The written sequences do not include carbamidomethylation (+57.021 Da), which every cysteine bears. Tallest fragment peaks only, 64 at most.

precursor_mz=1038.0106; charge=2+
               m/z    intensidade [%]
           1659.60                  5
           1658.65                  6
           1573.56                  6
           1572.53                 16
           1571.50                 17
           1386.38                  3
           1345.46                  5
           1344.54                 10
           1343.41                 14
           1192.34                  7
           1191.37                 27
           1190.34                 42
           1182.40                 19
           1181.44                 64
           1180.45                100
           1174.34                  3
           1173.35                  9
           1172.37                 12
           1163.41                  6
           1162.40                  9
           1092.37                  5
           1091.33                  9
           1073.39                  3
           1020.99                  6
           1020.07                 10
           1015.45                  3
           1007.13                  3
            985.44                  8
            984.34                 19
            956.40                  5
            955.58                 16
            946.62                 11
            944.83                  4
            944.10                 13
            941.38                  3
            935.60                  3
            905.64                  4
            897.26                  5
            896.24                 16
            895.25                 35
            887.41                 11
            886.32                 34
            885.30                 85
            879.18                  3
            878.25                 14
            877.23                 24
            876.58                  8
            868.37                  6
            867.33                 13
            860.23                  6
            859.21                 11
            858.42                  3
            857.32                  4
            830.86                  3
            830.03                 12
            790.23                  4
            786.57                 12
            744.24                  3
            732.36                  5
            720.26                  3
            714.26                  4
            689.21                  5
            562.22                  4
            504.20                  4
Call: TSLDSPMYPVVPVHLDGTF [very strong, 99%]
Chemical formula: C95H143N21O29S | Calculated mass: 2074.0081 Da | Matched intensity: 77% | Bond coverage: 9 of 18 | Order taken from the database: T1-S2, L3-D4, P6-M7, P9-V10, P12-V13, H14-T18
Peak labels:
- 504.20: b5
- 689.21: y6
- 714.26: b7-H2O
- 786.57: y14 2+
- 830.03: y15 2+
- 877.23: b8-H2O
- 878.25: b8-H2O 13C
- 885.30: y8
- 886.32: y8 13C
- 895.25: b8
- 896.24: b8 13C
- 944.10: y17 2+
- 955.58: b18 2+
- 984.34: y9
- 985.44: y9 13C
- 1073.39: b10-H2O
- 1091.33: b10
- 1092.37: b10 13C
- 1162.40: a11 or y11-H2O
- 1172.37: b11-H2O
- 1173.35: b11-H2O 13C
- 1180.45: y11
- 1181.44: y11 13C
- 1190.34: b11
- 1191.37: b11 13C
- 1343.41: y12
- 1344.54: y12 13C
- 1571.50: y14
- 1572.53: y14 13C
- 1658.65: y15
- 1659.60: y15 13C

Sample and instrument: Source species: Mus musculus. Recorded for this sample: strain: CD-1; material: seminal vesicle; health: orchidectomized; treatment: vehicle (corn oil); time: 5 days daily injection, 24 h after last dose. The enzyme used for digestion was trypsin. Measurements were performed with LTQ Orbitrap Velos as the instrument. MS2 resolution: low (0.5 m/z tolerance).